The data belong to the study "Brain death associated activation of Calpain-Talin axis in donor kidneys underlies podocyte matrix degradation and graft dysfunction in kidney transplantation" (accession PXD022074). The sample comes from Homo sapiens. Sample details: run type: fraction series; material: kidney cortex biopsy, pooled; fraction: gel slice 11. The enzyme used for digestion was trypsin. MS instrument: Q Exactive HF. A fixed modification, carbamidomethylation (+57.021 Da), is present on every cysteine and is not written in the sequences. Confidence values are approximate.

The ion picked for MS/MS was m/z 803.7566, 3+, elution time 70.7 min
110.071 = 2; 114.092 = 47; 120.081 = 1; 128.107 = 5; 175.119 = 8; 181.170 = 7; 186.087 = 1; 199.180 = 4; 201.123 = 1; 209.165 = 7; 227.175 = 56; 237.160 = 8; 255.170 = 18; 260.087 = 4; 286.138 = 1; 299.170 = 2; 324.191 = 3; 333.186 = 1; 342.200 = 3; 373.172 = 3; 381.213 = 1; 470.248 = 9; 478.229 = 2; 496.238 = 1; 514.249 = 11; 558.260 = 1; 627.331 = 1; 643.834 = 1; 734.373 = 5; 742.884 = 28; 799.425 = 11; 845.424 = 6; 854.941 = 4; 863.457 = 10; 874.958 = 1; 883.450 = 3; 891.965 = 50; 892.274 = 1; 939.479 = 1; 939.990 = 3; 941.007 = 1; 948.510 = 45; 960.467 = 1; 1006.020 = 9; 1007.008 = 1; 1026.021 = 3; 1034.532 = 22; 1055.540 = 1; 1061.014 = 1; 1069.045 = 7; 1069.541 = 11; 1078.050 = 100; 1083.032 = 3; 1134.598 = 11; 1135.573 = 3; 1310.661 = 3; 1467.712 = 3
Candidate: [Acetyl]-VLSGDLGQLPTGIRDFVEHSAR 80%
Assigned peaks:
mz,ion
175.119,y(1)
333.186,y(3)
470.248,y(4)
845.424,y(7)
643.834,y(11) 2+
742.884,y(13) 2+
799.425,y(14) 2+
863.457,y(15) 2+
891.965,y(16) 2+
948.510,y(17) 2+
1006.020,y(18) 2+
1034.532,y(19) 2+
1078.050,y(20) 2+
1134.598,y(21) 2+
255.170,b(2)
342.200,b(3)
514.249,b(5)
627.331,b(6)
734.373,y(13)-NH3 2+
854.941,y(15)-NH3 2+
883.450,y(16)-NH3 2+
939.990,y(17)-NH3 2+
1026.021,y(19)-NH3 2+
1069.045,y(20)-H2O 2+
1069.541,y(20)-NH3 2+
237.160,b(2)-H2O
324.191,b(3)-H2O
381.213,b(4)-H2O
496.238,b(5)-H2O
114.092,a(1)
227.175,a(2)
186.087,GQ internal
201.123,LS internal
260.087,SGD internal
286.138,GDL internal
299.170,LGQ internal
373.172,LSGD internal
110.071,imm. H
120.081,imm. F